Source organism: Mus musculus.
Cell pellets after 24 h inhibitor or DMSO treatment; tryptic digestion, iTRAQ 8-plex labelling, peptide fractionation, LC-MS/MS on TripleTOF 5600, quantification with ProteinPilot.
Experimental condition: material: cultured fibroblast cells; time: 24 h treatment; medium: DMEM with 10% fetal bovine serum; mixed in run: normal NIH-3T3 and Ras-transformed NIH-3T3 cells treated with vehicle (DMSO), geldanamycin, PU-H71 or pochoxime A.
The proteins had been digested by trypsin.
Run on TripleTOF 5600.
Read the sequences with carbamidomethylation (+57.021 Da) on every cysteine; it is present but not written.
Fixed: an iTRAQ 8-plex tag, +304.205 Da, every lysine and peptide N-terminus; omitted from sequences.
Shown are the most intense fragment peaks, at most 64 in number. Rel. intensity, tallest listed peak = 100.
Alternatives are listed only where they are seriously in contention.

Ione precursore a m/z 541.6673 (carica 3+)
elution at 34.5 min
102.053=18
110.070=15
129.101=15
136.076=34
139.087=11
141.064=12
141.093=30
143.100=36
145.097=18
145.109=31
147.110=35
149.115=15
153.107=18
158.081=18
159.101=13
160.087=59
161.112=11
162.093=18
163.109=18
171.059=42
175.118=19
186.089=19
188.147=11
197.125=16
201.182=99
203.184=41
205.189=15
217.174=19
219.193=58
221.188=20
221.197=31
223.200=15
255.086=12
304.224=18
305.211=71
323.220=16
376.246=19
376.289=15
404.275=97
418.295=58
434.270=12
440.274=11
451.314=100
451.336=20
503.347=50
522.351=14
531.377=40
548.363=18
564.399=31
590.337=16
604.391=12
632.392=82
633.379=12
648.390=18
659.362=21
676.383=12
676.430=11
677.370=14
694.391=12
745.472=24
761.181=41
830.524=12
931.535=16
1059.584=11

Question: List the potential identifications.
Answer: VVELEGQLK (99%)

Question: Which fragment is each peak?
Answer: {"y1": 451.314, "y2": 564.399, "b1": 404.275, "b2": 503.347, "b3": 632.392, "b4": 745.472, "b6": 931.535, "b7": 1059.584, "a1": 376.289, "a3": 604.391, "E immonium": 102.053, "cleaved tag": 305.211}

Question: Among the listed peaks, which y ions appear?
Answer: y1 and y2.